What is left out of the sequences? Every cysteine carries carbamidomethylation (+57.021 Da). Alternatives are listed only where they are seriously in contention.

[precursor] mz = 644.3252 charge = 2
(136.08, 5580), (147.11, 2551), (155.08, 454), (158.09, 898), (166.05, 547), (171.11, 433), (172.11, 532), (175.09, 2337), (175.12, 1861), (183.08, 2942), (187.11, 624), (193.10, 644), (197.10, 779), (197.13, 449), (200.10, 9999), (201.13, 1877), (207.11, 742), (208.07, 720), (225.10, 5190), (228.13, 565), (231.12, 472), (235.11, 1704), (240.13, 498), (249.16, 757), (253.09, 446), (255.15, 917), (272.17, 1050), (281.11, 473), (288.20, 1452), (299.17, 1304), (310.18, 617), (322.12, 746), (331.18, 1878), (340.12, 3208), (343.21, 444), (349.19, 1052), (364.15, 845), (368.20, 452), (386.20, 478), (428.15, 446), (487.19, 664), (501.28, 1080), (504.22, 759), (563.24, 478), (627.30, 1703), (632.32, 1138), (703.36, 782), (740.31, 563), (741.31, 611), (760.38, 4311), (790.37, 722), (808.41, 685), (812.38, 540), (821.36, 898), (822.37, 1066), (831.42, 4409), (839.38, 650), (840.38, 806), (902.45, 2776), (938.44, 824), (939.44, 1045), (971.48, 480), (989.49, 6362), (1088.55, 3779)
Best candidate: AQVSAAGAMSAAPR, 99%
Modified residues: none; Molecular formula: C52H90N18O18S; Precursor mass error: -3.3 ppm; Explained intensity: 50%; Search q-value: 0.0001; Species: Bombyx mori; Measured neutral mass: 1286.636 Da
Peak assignments:
(136.08, 5580) (?), (147.11, 2551) (?), (155.08, 454) (?), (158.09, 898) (y1-NH3), (166.05, 547) (?), (171.11, 433) (?), (172.11, 532) (a2), (175.09, 2337) (?), (175.12, 1861) (y1), (183.08, 2942) (b2-NH3), (187.11, 624) (internal VS), (193.10, 644) (?), (197.10, 779) (?), (197.13, 449) (?), (200.10, 9999) (b2), (201.13, 1877) (?), (207.11, 742) (?), (208.07, 720) (?), (225.10, 5190) (?), (228.13, 565) (internal QV), (231.12, 472) (?), (235.11, 1704) (?), (240.13, 498) (internal AAP), (249.16, 757) (?), (253.09, 446) (?), (255.15, 917) (y2-NH3), (272.17, 1050) (y2), (281.11, 473) (?), (288.20, 1452) (?), (299.17, 1304) (b3), (310.18, 617) (?), (322.12, 746) (?), (331.18, 1878) (?), (340.12, 3208) (?), (343.21, 444) (y3), (349.19, 1052) (?), (364.15, 845) (?), (368.20, 452) (b4-H2O), (386.20, 478) (b4), (428.15, 446) (?), (487.19, 664) (?), (501.28, 1080) (y5), (504.22, 759) (?), (563.24, 478) (?), (627.30, 1703) (?), (632.32, 1138) (y6), (703.36, 782) (y7), (740.31, 563) (?), (741.31, 611) (?), (760.38, 4311) (y8), (790.37, 722) (?), (808.41, 685) (?), (812.38, 540) (?), (821.36, 898) (?), (822.37, 1066) (?), (831.42, 4409) (y9), (839.38, 650) (?), (840.38, 806) (?), (902.45, 2776) (y10), (938.44, 824) (?), (939.44, 1045) (?), (971.48, 480) (y11-H2O), (989.49, 6362) (y11), (1088.55, 3779) (y12)

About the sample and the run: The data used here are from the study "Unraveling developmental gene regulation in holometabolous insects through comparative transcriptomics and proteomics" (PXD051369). The sample was sourced from Bombyx mori. Sample conditions: material: whole animal; time: egg, freshly laid (white); stage: egg. The proteins underwent trypsin digestion. Acquisition: HCD on Orbitrap Exploris 480.